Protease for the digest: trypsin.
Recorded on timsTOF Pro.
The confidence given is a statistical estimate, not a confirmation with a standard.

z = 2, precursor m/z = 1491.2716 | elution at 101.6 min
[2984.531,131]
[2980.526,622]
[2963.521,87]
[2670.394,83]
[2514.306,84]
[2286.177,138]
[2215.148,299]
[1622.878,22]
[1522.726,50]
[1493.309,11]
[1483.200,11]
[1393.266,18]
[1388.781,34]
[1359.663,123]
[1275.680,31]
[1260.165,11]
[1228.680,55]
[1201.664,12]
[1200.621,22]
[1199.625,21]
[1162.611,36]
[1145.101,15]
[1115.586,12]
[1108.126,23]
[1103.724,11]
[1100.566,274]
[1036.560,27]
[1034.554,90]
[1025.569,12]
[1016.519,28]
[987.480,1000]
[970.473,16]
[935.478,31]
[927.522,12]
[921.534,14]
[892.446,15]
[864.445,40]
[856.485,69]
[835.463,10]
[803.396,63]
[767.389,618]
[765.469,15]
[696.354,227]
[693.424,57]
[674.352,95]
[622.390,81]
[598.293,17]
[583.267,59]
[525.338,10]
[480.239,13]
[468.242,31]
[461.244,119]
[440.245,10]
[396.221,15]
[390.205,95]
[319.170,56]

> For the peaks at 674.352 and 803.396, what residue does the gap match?
Gap of 129.044 observed, consistent with residue mass 129.043 for glutamate (E).

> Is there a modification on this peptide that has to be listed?
Yes, list cyclisation to pyroglutamate on the N-terminus and carbamidomethylation on C17.

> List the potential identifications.
1. (pyro)-QSIGVDLAPAVQILAYC(cam)VLPSENVAAGSR [confident, 99%]

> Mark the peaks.
| m/z | ion |
|---|---|
| 319.170 | y3 |
| 390.205 | y4 |
| 396.221 | internal PAVQ |
| 440.245 | a5 |
| 461.244 | y5 |
| 468.242 | b5 |
| 583.267 | b6 |
| 622.390 | internal PAVQIL |
| 674.352 | y7 |
| 696.354 | b7 |
| 767.389 | b8 |
| 803.396 | y8 |
| 864.445 | b9 |
| 935.478 | b10 |
| 987.480 | y10 |
| 1034.554 | b11 |
| 1100.566 | y11 |
| 1162.611 | b12 |
| 1199.625 | y12 |
| 1200.621 | y12 isotope |
| 1275.680 | b13 |
| 1359.663 | y13 |
| 1388.781 | b14 |
| 1522.726 | y14 |
| 1622.878 | b16 |
| 2215.148 | y21 |
| 2286.177 | y22 |
| 2514.306 | y24 |
| 2670.394 | y26 |

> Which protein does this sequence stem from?
Alpha-2-macroglobulin-like (LOC109096700, A0A9Q9X6C2, Cyprinus carpio), residues 532 to 560; the same sequence is also encoded elsewhere (other genes: 6).

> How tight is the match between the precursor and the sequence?
Taking 1491.2737 as the calculated m/z, the error equals -1.4 ppm.